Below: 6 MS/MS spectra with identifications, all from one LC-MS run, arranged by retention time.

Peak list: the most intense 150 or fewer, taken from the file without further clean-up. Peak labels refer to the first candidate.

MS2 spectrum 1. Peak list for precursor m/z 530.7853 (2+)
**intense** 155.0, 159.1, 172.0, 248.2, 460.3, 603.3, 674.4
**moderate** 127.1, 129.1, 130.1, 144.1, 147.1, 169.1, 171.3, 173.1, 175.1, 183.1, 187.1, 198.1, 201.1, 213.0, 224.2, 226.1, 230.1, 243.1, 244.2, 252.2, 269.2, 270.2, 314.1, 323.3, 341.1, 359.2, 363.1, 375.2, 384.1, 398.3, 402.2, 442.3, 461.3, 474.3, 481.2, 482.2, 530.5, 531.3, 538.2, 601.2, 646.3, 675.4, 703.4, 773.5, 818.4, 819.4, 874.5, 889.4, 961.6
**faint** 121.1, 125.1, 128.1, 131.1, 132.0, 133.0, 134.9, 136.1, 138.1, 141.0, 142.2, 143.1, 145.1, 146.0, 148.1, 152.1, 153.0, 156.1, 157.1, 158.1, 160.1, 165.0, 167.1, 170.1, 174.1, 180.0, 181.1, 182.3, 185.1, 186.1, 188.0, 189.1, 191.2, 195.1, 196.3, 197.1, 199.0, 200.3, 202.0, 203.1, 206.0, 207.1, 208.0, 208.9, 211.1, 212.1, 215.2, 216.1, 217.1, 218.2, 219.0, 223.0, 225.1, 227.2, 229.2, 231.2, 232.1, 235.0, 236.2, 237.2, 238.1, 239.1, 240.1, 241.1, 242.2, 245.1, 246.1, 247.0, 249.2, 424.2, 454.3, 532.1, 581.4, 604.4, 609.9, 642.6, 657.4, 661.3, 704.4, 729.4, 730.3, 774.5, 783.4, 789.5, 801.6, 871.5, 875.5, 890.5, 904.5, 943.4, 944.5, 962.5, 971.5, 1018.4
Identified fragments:
175.1: y1
375.2: y3
474.3: y4
603.3: y5
674.4: y6
773.5: y7
874.5: y8
961.6: y9
187.1: b2
157.1: y1-H2O
657.4: y6-NH3
944.5: y9-NH3
169.1: b2-H2O
270.2: b3-H2O
159.1: a2
359.2: a4
604.4: y5 isotope
675.4: y6 isotope
774.5: y7 isotope
875.5: y8 isotope
962.5: y9 isotope
Best candidate: VSTVAEVAER, confident, 99%
Formula: C44H77N13O17
Stretches of unproven order: A8-E9

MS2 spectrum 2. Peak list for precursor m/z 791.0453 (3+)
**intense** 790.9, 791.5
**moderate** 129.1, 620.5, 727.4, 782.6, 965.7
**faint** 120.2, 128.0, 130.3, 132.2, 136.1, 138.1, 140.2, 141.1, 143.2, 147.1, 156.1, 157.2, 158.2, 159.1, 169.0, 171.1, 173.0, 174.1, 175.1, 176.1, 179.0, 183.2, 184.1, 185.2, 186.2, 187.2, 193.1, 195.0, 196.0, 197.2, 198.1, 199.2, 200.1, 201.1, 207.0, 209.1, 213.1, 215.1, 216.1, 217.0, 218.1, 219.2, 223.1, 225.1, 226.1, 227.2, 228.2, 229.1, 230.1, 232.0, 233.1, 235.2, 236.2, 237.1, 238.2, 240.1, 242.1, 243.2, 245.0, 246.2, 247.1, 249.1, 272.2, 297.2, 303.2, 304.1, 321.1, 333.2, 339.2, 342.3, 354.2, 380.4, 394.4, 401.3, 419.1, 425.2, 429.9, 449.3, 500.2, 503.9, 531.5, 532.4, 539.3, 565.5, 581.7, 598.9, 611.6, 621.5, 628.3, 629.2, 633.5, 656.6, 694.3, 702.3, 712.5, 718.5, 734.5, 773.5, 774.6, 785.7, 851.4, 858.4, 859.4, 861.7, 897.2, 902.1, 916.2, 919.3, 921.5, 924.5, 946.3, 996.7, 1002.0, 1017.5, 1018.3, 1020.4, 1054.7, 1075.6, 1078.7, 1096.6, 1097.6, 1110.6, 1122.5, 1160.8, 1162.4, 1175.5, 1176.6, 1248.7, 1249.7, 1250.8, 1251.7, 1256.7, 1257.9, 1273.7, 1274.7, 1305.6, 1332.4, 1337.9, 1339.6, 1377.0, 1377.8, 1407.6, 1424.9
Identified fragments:
147.1: y1
333.2: y2
532.4: y4
858.4: y7
429.9: y7 2+
1110.6: y9
861.7: y14 2+
339.2: b3
394.4: b7 2+
129.1: y1-H2O
321.1: b3-H2O
120.2: F immonium
159.1: W immonium
859.4: y7 isotope
Best candidate: NSHPDVHVFEVDHPQTQAWK, probable, 90%
Formula: C106H151N31O32
Stretches of unproven order: N1-H3, P4-V6, V8-V11, D12-H13, P14-T16, Q17-A18

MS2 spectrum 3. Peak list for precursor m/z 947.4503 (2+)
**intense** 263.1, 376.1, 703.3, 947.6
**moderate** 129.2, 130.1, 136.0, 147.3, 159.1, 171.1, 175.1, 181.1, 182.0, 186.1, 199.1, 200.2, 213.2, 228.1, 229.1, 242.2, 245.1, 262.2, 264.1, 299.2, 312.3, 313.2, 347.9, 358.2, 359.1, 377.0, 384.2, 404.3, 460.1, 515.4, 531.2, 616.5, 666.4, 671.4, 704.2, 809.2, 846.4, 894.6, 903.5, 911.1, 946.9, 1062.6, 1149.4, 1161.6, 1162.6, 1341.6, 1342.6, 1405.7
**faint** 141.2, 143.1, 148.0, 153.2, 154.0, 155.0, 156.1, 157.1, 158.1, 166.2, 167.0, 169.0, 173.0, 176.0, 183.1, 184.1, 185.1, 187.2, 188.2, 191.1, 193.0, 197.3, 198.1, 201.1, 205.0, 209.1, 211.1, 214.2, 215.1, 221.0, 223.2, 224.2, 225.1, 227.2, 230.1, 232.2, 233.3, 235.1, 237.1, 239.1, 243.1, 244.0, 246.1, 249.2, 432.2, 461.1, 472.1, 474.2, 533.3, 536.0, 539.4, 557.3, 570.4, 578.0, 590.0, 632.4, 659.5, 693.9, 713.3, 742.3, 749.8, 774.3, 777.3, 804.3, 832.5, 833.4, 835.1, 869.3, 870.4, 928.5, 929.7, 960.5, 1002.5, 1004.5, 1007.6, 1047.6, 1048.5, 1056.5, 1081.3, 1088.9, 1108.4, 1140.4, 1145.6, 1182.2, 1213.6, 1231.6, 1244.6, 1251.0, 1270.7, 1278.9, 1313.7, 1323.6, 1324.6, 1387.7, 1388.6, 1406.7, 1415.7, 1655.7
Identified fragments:
147.3: y1
404.3: y4
533.3: y5
632.4: y6
703.3: y7
832.5: y8
903.5: y9
960.5: y10
1047.6: y11
1161.6: y12
1405.7: y14
263.1: b2
376.1: b3
1062.6: b10
129.2: y1-H2O
242.2: y2-H2O
299.2: y3-H2O
245.1: b2-H2O
358.2: b3-H2O
235.1: a2
377.0: b3 isotope
704.2: y7 isotope
1162.6: y12 isotope
1406.7: y14 isotope
Best candidate: DM[Oxidation]ILPM[Oxidation]NSGAEAVESGIK, confident, 99%
Formula: C78H132N20O30S2
Stretches of unproven order: D1-M2, P5-M6, S15-I17

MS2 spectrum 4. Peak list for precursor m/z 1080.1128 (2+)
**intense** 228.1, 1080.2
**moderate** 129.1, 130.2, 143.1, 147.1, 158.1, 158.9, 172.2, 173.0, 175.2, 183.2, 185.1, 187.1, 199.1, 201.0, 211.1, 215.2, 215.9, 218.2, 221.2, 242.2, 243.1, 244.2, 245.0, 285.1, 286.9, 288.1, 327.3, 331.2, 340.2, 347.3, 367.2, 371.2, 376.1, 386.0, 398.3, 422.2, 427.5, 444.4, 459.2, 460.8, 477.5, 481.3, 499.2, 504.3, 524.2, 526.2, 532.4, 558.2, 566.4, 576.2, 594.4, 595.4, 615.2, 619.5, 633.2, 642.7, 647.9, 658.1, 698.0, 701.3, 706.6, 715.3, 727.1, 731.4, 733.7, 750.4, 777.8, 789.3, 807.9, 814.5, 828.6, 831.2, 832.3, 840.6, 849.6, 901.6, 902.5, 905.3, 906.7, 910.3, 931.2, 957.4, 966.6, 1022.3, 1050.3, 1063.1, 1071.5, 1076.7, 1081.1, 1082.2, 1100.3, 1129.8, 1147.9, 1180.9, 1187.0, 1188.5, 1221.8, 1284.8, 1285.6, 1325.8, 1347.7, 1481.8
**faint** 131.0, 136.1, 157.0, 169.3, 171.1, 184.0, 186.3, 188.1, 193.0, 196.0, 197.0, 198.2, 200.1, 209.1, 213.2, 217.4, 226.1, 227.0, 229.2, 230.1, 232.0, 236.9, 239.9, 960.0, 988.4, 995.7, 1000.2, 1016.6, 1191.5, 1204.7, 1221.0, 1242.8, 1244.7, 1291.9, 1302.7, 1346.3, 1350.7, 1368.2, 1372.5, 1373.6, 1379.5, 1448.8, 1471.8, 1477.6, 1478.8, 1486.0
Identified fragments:
147.1: y1
218.2: y2
331.2: y3
444.4: y4
1347.7: y12
1448.8: y13
910.3: y17 2+
228.1: b2
398.3: b4
499.2: b5
129.1: y1-H2O
211.1: b2-NH3
481.3: b5-H2O
594.4: b6-H2O
966.6: b10-NH3 or y18 2+
1071.5: parent-H2O 2+
136.1: Y immonium
Best candidate: VQLGTLVTGNTYRNPTLLAK, confident, 99%
Formula: C96H163N27O29
Stretches of unproven order: V1-Q2, L6-V7, G9-T16

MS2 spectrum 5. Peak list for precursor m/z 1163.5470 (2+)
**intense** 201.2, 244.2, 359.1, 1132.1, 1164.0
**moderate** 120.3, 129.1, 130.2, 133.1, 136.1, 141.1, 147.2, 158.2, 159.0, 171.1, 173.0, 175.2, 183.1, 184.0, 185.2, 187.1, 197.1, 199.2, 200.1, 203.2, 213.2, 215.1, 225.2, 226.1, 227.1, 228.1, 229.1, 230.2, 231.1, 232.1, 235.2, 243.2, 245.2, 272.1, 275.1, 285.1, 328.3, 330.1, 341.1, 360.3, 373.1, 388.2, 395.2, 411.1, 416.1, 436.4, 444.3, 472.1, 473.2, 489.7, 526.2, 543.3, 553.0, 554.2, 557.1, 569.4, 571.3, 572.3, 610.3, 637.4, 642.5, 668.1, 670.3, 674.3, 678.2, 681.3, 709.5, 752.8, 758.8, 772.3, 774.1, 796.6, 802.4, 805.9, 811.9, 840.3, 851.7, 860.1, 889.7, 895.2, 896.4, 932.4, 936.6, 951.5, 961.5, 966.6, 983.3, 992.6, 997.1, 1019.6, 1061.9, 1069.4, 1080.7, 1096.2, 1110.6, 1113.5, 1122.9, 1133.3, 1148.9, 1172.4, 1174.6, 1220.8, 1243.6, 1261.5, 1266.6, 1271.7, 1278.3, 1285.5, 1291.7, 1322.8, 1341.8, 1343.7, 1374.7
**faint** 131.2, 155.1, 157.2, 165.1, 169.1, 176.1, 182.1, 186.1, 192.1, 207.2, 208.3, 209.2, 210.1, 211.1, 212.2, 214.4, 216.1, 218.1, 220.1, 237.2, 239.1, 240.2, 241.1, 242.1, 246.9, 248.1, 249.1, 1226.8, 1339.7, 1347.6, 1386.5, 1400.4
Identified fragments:
175.2: y1
637.4: y5
966.6: y8
1113.5: y9
1271.7: y11
1386.5: y12
244.2: b2
359.1: b3
472.1: b4
571.3: b5
670.3: b6
157.2: y1-H2O
158.2: y1-NH3
227.1: b2-NH3
341.1: b3-H2O
554.2: b5-NH3
1343.7: b14-NH3
444.3: a4
543.3: a5
120.3: F immonium
360.3: b3 isotope
572.3: b5 isotope
Best candidate: DQDIVVVGGGDSAM[Oxidation]EEATFLTR, probable, 90%
Formula: C97H156N26O38S
Stretches of unproven order: D1-Q2, V7-G10, S12-A13, E15-A17, T18-T21

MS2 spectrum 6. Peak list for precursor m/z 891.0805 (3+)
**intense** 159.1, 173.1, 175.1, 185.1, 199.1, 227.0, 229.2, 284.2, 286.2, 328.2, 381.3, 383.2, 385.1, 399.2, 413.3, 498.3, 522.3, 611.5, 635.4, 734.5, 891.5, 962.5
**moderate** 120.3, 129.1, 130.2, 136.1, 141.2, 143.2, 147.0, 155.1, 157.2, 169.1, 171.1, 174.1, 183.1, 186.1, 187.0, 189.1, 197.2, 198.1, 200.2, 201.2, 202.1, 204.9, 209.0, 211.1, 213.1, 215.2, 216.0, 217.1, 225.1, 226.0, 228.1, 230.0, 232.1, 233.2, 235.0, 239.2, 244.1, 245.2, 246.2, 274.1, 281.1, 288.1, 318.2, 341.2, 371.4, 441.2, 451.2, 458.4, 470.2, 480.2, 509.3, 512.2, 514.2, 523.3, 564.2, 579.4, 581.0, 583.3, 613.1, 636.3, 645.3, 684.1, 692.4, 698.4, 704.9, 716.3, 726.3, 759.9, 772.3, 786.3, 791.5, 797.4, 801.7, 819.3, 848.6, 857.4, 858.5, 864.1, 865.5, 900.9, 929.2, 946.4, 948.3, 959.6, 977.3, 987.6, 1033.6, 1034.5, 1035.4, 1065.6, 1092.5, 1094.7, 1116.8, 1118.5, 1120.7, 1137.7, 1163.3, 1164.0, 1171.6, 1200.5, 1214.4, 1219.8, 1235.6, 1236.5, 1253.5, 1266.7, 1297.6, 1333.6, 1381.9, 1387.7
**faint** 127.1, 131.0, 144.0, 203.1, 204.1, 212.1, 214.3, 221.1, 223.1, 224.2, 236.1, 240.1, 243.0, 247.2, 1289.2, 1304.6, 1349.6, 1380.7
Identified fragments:
175.1: y1
288.1: y2
522.3: y4
635.4: y5
318.2: y5 2+
734.5: y6
848.6: y7
962.5: y8
1033.6: y9
1120.7: y10
1235.6: y11
1349.6: y12
217.1: b2
199.1: b2-H2O
286.2: b3-H2O
819.3: b8-H2O
1304.6: b12-H2O
189.1: a2
512.2: b5-H2O or b9 2+
136.1: Y immonium
159.1: W immonium
523.3: y4 isotope
636.3: y5 isotope
1034.5: y9 isotope
1236.5: y11 isotope
Best candidate: DTSPEGYSWIDANDSANNVLSFLR, probable, 90%
Formula: C116H171N31O42
Stretches of unproven order: D1-T2, S3-A12, S21-F22

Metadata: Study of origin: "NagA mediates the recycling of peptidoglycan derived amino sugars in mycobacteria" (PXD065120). Sample organism: Mycolicibacterium smegmatis. Whole-cell proteomics of Mycobacterium smegmatis wild type and a nagA deletion mutant grown in 7H9 medium to mid-exponential phase. The study asks how loss of the GlcNAc-6-P deacetylase NagA changes cell wall related protein abundance. The sample: material: whole cells; medium: Middlebrook 7H9; time: mid-exponential phase (OD600 0.8); genotype: nagA deletion mutant. The protease used was trypsin. Which instrument? Orbitrap Fusion. MS2 resolution: low (0.5 m/z tolerance).